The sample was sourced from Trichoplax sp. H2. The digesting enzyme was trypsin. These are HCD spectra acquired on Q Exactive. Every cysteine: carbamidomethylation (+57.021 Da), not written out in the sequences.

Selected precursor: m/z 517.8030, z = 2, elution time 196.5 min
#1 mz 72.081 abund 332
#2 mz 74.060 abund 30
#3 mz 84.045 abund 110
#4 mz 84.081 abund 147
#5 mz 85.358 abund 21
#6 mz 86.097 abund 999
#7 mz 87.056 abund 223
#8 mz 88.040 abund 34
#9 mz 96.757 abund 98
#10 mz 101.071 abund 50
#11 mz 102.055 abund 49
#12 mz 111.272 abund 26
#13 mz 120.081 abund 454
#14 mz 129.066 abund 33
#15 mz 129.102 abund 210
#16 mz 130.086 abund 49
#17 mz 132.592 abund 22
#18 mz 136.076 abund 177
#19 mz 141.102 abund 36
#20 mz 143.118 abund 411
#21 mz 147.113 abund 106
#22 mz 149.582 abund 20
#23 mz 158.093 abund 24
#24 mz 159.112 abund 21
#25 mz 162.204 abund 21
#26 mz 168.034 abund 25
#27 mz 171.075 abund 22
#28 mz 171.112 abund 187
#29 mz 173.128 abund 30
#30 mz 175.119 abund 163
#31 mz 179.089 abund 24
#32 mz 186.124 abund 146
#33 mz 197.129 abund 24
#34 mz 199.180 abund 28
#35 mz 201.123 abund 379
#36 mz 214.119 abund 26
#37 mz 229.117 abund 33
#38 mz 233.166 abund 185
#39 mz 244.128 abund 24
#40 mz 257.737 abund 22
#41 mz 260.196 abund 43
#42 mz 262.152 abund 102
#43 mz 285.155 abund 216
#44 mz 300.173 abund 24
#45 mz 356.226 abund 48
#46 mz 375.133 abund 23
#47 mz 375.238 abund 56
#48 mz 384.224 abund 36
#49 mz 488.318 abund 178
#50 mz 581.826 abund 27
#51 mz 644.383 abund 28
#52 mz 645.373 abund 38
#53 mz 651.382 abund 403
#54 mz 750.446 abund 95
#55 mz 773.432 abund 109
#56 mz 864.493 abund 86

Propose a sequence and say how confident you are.
GLNVYLISR
Match confidence: 0.99

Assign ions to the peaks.
| m/z | ion |
|---|---|
| 72.081 | Imm-V |
| 86.097 | Imm-L/I |
| 87.056 | Imm-N |
| 136.076 | Imm-Y |
| 143.118 | a2 |
| 158.093 | y1-NH3 |
| 171.112 | b2 |
| 173.128 | int IS-CO |
| 175.119 | y1 |
| 186.124 | int NV-CO |
| 201.123 | int IS |
| 214.119 | int NV |
| 262.152 | y2 |
| 285.155 | b3 |
| 356.226 | a4 |
| 375.238 | y3 |
| 384.224 | b4 |
| 488.318 | y4 |
| 651.382 | y5 |
| 750.446 | y6 |
| 864.493 | y7 |